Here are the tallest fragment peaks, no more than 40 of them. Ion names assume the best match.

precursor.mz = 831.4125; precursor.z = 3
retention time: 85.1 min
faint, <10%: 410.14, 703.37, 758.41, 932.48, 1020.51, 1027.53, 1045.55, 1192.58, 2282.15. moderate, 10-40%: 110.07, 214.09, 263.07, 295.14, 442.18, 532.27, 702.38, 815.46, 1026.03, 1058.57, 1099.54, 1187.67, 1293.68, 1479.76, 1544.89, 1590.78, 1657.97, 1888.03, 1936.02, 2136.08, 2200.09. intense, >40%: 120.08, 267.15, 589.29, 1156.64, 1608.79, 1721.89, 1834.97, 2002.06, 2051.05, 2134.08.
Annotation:
* 532.27 = y6
* 589.29 = y7 +G
* 702.38 = y8 +I
* 815.46 = y9 +L
* 1156.64 = y12 +PLM
* 1479.76 = y15 +ADH
* 1608.79 = y16 +E
* 1721.89 = y17 +I
* 1834.97 = y18 +L
* 1936.02 = y19 +T
* 2051.05 = y20 +D
* 1026.03 = y20++
* 1099.54 = y21++ +M(+15.99)
* 295.14 = b2 +FF
* 442.18 = b3 +M(+15.99)
* 1590.78 = y16-H2O
* 2134.08 = y21-CH4SO
* 1020.51 = b18-H2O++
* 267.15 = a2
* 263.07 = internal M(+15.99)D
* 410.14 = internal FM(+15.99)D
* 110.07 = imm(H)
* 120.08 = imm(F)
Top hit: FFM(+15.99)DTLIEADHPLMLIGPSGSGK [0.99]
Monoisotopic mass: 2491.2127 Da
Mass error: +1.2 ppm
Bonds covered: 12 of 22
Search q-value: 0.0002
Observed mass: 2491.216 Da

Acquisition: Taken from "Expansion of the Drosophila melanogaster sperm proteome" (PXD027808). The origin of the sample is Drosophila melanogaster. The sample: strain: w1118; material: sperm from seminal vesicles; time: 7 days old; medium: cornmeal medium. The peptides come from proteins digested with trypsin. What were the spectra measured on? Q Exactive.